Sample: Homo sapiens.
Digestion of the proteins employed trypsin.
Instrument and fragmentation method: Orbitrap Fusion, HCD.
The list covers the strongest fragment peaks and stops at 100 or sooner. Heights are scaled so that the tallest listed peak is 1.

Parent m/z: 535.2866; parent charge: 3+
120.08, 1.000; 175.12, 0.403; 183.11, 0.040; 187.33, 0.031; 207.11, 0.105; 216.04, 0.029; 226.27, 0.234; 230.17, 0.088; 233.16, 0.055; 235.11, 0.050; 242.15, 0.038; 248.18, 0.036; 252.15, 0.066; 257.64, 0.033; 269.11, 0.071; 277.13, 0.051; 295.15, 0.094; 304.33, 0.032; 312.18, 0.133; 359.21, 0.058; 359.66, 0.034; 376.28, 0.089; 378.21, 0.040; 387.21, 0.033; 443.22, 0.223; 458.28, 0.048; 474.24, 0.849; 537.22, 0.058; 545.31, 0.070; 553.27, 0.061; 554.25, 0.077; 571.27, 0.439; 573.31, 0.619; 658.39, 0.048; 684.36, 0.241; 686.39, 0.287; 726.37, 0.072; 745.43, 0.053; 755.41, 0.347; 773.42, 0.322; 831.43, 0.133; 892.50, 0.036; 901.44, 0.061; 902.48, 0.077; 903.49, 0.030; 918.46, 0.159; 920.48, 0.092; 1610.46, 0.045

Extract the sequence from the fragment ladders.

Neutral precursor mass: 1602.838 Da, from m/z 535.2866 at charge 3+.

y series | from C-terminus | start H2O + H+ (19.018):
y1 175.12: +156.10 = R
y2 312.18: +137.06 = H
y3 443.22: +131.04 = M
y4 571.27: +128.05 = Q
y5 684.36: +113.09 = L/I
y6 831.43: +147.07 = F
y7 918.46: +87.03 = S
From the end of the y ladder to the whole peptide (MH+): 685.39 = a gap, left open

The b series goes from the N-terminus, and its starting value is a proton (1.007):
b1 359.21: +358.20 = E with the terminal +229.16
b2 474.24: +115.03 = D
b3 573.31: +99.07 = V
b4 686.39: +113.08 = L/I
b5 773.42: +87.03 = S
b6 920.48: +147.06 = F

The assignment is [TMT6plex]-EDVLSFIQMHR, and calculation gives its mass as 1602.839 Da. Caveat: nothing in these steps tells L from I.

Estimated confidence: 0.99
Assigned peaks:
ion	m/z
imm. F	120.08
y1+	175.12
internal SF-CO	207.11
whole tag	230.17
internal SF	235.11
internal IQ	242.15
internal MH	269.11
y2-NH3+	295.15
y2+	312.18
b1+	359.21
y3+	443.22
b2+	474.24
a3+	545.31
y4-H2O+	553.27
y4-NH3+	554.25
y4+	571.27
b3+	573.31
a4+	658.39
y5+	684.36
b4+	686.39
a5+	745.43
b5-H2O+	755.41
b5+	773.42
y6+	831.43
a6+	892.50
y7-NH3+	901.44
b6-H2O+	902.48
y7+	918.46
b6+	920.48